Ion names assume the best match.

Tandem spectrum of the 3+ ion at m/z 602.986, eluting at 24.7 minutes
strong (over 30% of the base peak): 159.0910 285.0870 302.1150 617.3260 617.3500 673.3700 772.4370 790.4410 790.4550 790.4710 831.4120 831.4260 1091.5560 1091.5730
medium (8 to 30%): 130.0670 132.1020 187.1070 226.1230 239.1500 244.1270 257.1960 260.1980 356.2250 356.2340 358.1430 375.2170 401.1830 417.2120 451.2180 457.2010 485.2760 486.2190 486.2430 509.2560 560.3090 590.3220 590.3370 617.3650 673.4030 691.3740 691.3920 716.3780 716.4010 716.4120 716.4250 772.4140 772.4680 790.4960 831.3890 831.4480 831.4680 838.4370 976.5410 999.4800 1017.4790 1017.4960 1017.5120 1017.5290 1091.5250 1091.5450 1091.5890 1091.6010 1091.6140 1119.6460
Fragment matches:
mz,ion
617.3260,y6
159.0910,immonium W
831.4260,y8
790.4410,b7
1091.5560,b9
831.4120,y15-NH3++
772.4370,b7-H2O
673.3700,b6-H2O
302.1150,internal WD
716.4010,y7
1017.4960,y9
691.3740,b6
244.1270,internal DK
358.1430,internal GGQD
590.3370,b5
560.3090,y5
485.2760,y4-H2O
260.1980,y2
401.1830,internal VWD
509.2560,y9++
486.2430,y4-NH3
132.1020,y1
838.4370,b15++
375.2170,y3
976.5410,b8
226.1230,b2-NH3
356.2250,b3
999.4800,y9-H2O
Matches:
1. KNISFTVWDVGGQDKI | high
Formula: C82H127N21O25
Calculated mass: 1805.9312 Da
Intensity explained: 52%
Bonds covered: 11 of 15
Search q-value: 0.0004
Residues whose order the peaks leave open: K1-I3, S4-F5, G12-Q13

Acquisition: Sample species: Homo sapiens. Sample conditions: run type: fraction series; strain: IHW09060; material: HLA-homozygous B lymphoblastoid cells; medium: RPMI with 15% fetal bovine serum and sodium pyruvate; extract: HLA-DQ-bound peptides (SPVL3 antibody affinity eluate); fraction: RP-HPLC fraction 23. The peptides went into the measurement without being digested by a protease. MS/MS acquired on TripleTOF 5600.